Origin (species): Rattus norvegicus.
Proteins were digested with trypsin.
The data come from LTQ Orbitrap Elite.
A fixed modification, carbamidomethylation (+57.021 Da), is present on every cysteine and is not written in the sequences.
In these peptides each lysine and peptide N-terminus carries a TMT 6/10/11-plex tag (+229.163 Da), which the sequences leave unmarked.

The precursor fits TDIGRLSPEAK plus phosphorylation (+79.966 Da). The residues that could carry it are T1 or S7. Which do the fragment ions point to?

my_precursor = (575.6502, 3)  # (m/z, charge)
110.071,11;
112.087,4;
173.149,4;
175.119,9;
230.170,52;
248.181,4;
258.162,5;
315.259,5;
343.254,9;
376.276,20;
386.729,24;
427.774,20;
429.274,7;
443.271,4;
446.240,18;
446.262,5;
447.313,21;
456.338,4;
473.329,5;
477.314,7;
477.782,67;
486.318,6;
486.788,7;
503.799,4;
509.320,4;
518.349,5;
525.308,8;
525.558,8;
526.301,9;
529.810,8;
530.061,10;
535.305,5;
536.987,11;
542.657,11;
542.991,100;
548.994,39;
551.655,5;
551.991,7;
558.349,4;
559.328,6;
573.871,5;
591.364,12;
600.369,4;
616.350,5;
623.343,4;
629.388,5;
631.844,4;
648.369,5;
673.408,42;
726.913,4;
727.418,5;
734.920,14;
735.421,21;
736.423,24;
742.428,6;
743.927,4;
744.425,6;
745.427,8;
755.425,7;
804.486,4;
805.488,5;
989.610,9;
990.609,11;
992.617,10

With the modification at S7, the peptide reads TDIGRLS[Phospho]PEAK. The evidence from b(5) 2+ at 386.729, b(2) at 446.240 and b(4) at 616.350 fits S7 and not T1.

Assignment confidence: 0.99
Annotated peaks:
  542.991 prec-H3PO4 3+
  477.782 b(7)-H3PO4 2+
  230.170 intact tag
  673.408 y(4)
  386.729 b(5) 2+
  447.313 y(2)
  376.276 y(1)
  446.240 b(2)
  591.364 y(9)-H3PO4 2+
  755.425 b(5)-NH3
  559.328 b(3)
  742.428 y(5)-H3PO4
  616.350 b(4)
  558.349 y(3)-H2O
  631.844 y(9)-NH3 2+
  112.087 imm(R-NH3)
  443.271 b(6) 2+